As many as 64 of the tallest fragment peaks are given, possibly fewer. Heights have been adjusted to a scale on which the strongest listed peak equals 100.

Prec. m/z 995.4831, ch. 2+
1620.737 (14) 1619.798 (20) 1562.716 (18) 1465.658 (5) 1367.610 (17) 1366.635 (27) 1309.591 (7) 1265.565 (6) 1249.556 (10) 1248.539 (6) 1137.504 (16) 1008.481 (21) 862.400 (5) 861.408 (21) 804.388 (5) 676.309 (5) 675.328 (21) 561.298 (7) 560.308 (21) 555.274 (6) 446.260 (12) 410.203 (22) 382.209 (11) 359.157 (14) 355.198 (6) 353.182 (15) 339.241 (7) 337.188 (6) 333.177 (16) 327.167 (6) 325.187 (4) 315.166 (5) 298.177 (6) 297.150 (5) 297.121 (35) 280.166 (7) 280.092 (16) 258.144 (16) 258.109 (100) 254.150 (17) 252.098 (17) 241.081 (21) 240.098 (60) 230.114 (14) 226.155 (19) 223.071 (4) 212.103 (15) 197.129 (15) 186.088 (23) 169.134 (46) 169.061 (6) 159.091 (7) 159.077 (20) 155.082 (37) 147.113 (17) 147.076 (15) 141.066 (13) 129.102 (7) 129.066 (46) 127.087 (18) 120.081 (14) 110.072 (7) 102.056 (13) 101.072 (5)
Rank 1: EQIGPVTQEFWDNLE(cam)K
ID confidence: 0.50
Next best: EQLGPVTQEFWDNLE(cam)K (confidence 0.40)
Leucine and isoleucine cannot be told apart here.
Peak identities, assuming the first: [(147.11, "y1"), (333.18, "y2"), (446.26, "y3"), (560.31, "y4"), (675.33, "y5"), (861.41, "y6"), (1008.48, "y7"), (1137.50, "y8"), (1265.57, "y9"), (1366.64, "y10"), (1619.80, "y13"), (258.11, "b2"), (129.10, "y1-H2O"), (315.17, "y2-H2O"), (1248.54, "y9-NH3"), (240.10, "b2-H2O"), (241.08, "b2-NH3"), (353.18, "b3-H2O"), (410.20, "b4-H2O"), (102.06, "a1"), (230.11, "a2"), (127.09, "internal GP-CO"), (155.08, "internal GP"), (169.13, "internal PV-CO"), (197.13, "internal PV"), (254.15, "internal GPV"), (280.17, "internal PVT-H2O"), (298.18, "internal PVT"), (355.20, "internal GPVT"), (359.16, "internal TQE"), (555.27, "internal PVTQE"), (101.07, "Imm-Q"), (120.08, "Imm-F"), (159.09, "Imm-W")]

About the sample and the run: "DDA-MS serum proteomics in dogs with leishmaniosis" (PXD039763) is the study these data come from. Organism(s): Canis lupus familiaris. Serum from healthy and Leishmania-infected dogs was pooled and processed by enrichment and fractionation to build a DDA spectral library for later SWATH-MS. Sample details: material: serum; extract: SCX elution 100 mM NH4HCO3. Enzyme: trypsin. The data come from Q Exactive.